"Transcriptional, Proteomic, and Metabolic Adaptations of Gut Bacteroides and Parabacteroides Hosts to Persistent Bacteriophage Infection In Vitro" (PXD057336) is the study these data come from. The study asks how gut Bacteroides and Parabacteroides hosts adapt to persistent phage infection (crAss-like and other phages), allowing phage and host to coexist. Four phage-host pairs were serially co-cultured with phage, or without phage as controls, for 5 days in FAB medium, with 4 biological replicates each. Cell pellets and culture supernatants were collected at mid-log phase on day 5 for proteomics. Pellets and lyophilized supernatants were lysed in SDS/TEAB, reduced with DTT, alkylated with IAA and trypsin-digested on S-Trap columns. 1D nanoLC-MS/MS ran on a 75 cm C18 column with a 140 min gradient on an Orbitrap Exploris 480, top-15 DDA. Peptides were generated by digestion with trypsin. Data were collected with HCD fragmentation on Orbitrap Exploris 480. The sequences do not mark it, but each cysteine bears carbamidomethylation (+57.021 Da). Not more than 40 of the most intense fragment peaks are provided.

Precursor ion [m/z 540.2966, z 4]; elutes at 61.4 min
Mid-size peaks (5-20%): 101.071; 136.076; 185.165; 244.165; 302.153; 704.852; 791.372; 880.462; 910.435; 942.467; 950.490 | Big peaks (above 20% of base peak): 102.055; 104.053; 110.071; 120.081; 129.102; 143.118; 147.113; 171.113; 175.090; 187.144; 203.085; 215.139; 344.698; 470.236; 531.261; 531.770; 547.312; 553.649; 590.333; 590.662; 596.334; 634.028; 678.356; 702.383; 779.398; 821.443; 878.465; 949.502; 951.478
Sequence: EELQTAKDNLEIVKEGITK
Certainty: 90%
Mods: none
Theoretical neutral mass: 2157.1529 Da
Error: +2.0 ppm
Intensity explained: 19%
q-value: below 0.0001
Residues the ladder does not order: T5-K14, E15-T18
Interpreted peaks:
| m/z | ion |
|---|---|
| 101.071 | imm. Q |
| 102.055 | a1 |
| 129.102 | y1-H2O |
| 147.113 | y1 |
| 547.312 | y5 |
| 553.649 | y15^3+ |
| 596.334 | y16^3+ |
| 634.028 | y17^3+ |